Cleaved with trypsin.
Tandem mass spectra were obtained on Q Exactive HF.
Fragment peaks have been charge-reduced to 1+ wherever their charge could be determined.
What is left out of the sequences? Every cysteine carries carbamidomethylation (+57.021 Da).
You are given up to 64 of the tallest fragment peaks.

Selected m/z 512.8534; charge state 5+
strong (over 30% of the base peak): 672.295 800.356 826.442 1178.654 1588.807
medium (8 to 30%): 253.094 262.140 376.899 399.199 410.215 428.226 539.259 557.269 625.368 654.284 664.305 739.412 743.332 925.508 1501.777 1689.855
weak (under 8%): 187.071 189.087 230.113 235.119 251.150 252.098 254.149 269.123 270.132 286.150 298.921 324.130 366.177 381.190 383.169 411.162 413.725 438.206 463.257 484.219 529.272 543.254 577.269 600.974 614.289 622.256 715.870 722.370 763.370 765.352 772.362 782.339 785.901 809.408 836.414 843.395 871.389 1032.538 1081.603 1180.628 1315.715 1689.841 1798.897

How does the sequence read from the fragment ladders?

The neutral mass is 2559.231 Da for the 5+ precursor at m/z 512.8534.

y series from the C-terminal end, starting value H2O + H+ (19.018):
y2 262.140: +243.122 = perhaps D + K, or R + S (order unknown)
y3 399.199: +137.059 = H
y5 625.368: +226.169 = a mass that would fit L/I + L/I
y6 739.412: +114.044 = N
y7 826.442: +87.030 = S
y8 925.508: +99.066 = V
y 1081.603: +156.095 = perhaps R, or G + V (order unknown)
y 1178.654: +97.051 = P
y 1315.715: +137.061 = H
y 1501.777: +186.062 = perhaps W, or A + D, or E + G (order unknown)
y 1588.807: +87.030 = S
y 1689.855: +101.048 = T
Last y ion to whole peptide (MH+): 870.38 = unidentified residues

b series read N-terminus first; origin at a proton (1.007):
b2 286.150: +285.143 = perhaps E + R, or V + W (order unknown)
b4 428.226: +142.076 = a mass that would fit A + A
b5 557.269: +129.043 = E
b6 672.295: +115.026 = D
b7 743.332: +71.037 = A
b8 800.356: +57.024 = G
b9 871.389: +71.033 = A

Together the steps give [285.143][142.076]EDAGATS[186.062]HP[156.095]VSN[226.169]H[243.122], with each open stretch written as its mass.

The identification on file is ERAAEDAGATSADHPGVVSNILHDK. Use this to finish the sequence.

ER weighs 285.144, for the gap of 285.143.
AA weighs 142.074, for the gap of 142.076.
AD weighs 186.064, for the gap of 186.062.
GV weighs 156.090, for the gap of 156.095.
IL weighs 226.168, for the gap of 226.169.
DK weighs 243.122, for the gap of 243.122.
Whole peptide: calculated 2559.231 Da, measured 2559.231.

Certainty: 99%
Interpreted peaks:
internal-DA 187.071
internal-TS 189.087
internal-GAT 230.113
internal-HP 235.119
internal-LH 251.150
internal-DH 253.094
internal-PGV 254.149
y2 262.140
b2-NH3 269.123
b5-H2O++ 270.132
b2 286.150
internal-ADH 324.130
internal-LHD 366.177
y3-H2O 381.190
y3 399.199
b4-H2O 410.215
internal-SADH 411.162
y7++ 413.725
b4 428.226
y8++ 463.257
a5 529.272
b5-H2O 539.259
b5 557.269
y5 625.368
b6-H2O 654.284
b6 672.295
y13++ 715.870
y6 739.412
b7 743.332
a8 772.362
b8-H2O 782.339
y15-H2O++ 785.901
b8 800.356
y7-NH3 809.408
y7 826.442
a9 843.395
b9 871.389
y8 925.508
y10 1081.603
y11 1178.654
y12 1315.715
y14 1501.777
y15 1588.807
y16 1689.855